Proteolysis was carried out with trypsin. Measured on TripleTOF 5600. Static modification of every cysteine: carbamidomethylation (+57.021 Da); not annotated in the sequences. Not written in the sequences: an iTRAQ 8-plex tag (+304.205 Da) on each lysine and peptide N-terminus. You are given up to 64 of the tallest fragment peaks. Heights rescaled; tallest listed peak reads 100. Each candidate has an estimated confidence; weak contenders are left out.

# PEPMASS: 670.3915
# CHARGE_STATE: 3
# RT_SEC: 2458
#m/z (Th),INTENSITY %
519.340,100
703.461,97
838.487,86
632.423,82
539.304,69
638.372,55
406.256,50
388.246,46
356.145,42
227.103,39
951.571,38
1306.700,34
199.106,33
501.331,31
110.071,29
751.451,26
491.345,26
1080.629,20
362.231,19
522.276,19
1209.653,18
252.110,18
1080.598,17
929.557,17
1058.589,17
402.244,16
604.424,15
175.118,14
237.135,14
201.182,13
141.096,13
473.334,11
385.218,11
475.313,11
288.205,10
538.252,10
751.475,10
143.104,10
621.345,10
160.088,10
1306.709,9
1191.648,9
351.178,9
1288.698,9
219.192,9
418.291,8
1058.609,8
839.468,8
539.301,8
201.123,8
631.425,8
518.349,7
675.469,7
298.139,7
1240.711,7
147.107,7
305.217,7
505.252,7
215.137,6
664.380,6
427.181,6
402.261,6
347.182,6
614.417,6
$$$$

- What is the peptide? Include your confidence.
  1. TLIAPEELSLVHNLR (prob. 99%)

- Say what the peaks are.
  {"519.340": "b(2)", "703.461": "b(4)", "838.487": "y(7)", "632.423": "b(3)", "539.304": "y(4)", "638.372": "y(5)", "406.256": "b(1)", "356.145": "internal-PEE", "227.103": "internal-PE", "951.571": "y(8)", "199.106": "internal-PE-CO", "501.331": "b(2)-H2O", "110.071": "immonium H", "751.451": "y(6)", "491.345": "a(2)", "522.276": "y(4)-NH3", "1209.653": "y(10)", "252.110": "internal-HN", "929.557": "b(6)", "402.244": "y(3)", "604.424": "a(3)", "175.118": "y(1)", "237.135": "internal-VH", "385.218": "y(3)-NH3", "288.205": "y(2)", "621.345": "y(5)-NH3", "1306.709": "y(11)", "1191.648": "y(10)-H2O", "351.178": "internal-VHN", "1288.698": "y(11)-H2O", "1058.609": "b(7)", "201.123": "internal-LS", "675.469": "a(4)", "298.139": "internal-APE", "1240.711": "b(9)-H2O", "664.380": "precursor-H2O 3+", "427.181": "internal-APEE", "614.417": "b(3)-H2O"}